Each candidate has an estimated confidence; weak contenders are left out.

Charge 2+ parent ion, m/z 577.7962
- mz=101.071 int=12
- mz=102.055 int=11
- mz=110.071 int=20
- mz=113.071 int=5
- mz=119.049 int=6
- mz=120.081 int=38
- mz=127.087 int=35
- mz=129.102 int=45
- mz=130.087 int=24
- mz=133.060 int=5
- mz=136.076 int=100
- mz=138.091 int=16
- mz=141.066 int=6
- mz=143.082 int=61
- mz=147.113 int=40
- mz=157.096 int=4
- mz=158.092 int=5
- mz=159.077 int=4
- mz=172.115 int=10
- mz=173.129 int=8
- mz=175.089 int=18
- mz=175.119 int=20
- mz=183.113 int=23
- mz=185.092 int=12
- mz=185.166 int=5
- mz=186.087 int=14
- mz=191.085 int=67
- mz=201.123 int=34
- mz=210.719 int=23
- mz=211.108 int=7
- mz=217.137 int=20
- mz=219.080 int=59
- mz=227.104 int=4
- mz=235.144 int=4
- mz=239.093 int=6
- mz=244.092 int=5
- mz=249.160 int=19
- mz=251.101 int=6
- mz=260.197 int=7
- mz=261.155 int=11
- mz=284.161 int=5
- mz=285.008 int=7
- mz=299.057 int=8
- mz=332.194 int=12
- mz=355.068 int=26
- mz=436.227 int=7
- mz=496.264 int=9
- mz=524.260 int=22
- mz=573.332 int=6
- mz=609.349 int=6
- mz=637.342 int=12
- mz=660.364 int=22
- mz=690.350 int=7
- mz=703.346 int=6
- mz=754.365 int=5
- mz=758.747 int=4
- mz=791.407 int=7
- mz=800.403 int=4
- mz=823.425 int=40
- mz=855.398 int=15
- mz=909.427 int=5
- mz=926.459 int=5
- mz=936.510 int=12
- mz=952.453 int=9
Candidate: SMLYSLQAGGK (near certain)
Modified residues: none
Molecular formula: C50H83N13O16S
Precursor error: -2.0 ppm
Bonds covered: 7 of 10
Protein match: Farnesyl diphosphate synthase (ispA, P54383)
Organism: Bacillus subtilis
Explained peaks:
- mz=101.071 int=12 [imm. Q]
- mz=102.055 int=11 [?]
- mz=110.071 int=20 [?]
- mz=113.071 int=5 [?]
- mz=119.049 int=6 [?]
- mz=120.081 int=38 [?]
- mz=127.087 int=35 [?]
- mz=129.102 int=45 [y1-H2O]
- mz=130.087 int=24 [y1-NH3]
- mz=133.060 int=5 [?]
- mz=136.076 int=100 [imm. Y]
- mz=138.091 int=16 [?]
- mz=141.066 int=6 [?]
- mz=143.082 int=61 [?]
- mz=147.113 int=40 [y1]
- mz=157.096 int=4 [?]
- mz=158.092 int=5 [?]
- mz=159.077 int=4 [?]
- mz=172.115 int=10 [?]
- mz=173.129 int=8 [?]
- mz=175.089 int=18 [?]
- mz=175.119 int=20 [?]
- mz=183.113 int=23 [?]
- mz=185.092 int=12 [?]
- mz=185.166 int=5 [?]
- mz=186.087 int=14 [internal AGG]
- mz=191.085 int=67 [a2]
- mz=201.123 int=34 [?]
- mz=210.719 int=23 [?]
- mz=211.108 int=7 [?]
- mz=217.137 int=20 [?]
- mz=219.080 int=59 [b2]
- mz=227.104 int=4 [?]
- mz=235.144 int=4 [?]
- mz=239.093 int=6 [?]
- mz=244.092 int=5 [?]
- mz=249.160 int=19 [?]
- mz=251.101 int=6 [?]
- mz=260.197 int=7 [?]
- mz=261.155 int=11 [y3]
- mz=284.161 int=5 [?]
- mz=285.008 int=7 [?]
- mz=299.057 int=8 [?]
- mz=332.194 int=12 [y4]
- mz=355.068 int=26 [?]
- mz=436.227 int=7 [?]
- mz=496.264 int=9 [?]
- mz=524.260 int=22 [?]
- mz=573.332 int=6 [y6]
- mz=609.349 int=6 [?]
- mz=637.342 int=12 [?]
- mz=660.364 int=22 [y7]
- mz=690.350 int=7 [?]
- mz=703.346 int=6 [?]
- mz=754.365 int=5 [?]
- mz=758.747 int=4 [?]
- mz=791.407 int=7 [?]
- mz=800.403 int=4 [?]
- mz=823.425 int=40 [y8]
- mz=855.398 int=15 [?]
- mz=909.427 int=5 [?]
- mz=926.459 int=5 [?]
- mz=936.510 int=12 [y9]
- mz=952.453 int=9 [?]

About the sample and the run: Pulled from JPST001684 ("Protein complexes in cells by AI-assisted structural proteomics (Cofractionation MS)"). Taxonomy: Bacillus subtilis subsp. subtilis str. 168. Conditions of this sample: strain: 168. The sample was digested using trypsin. The spectra were recorded on Q Exactive.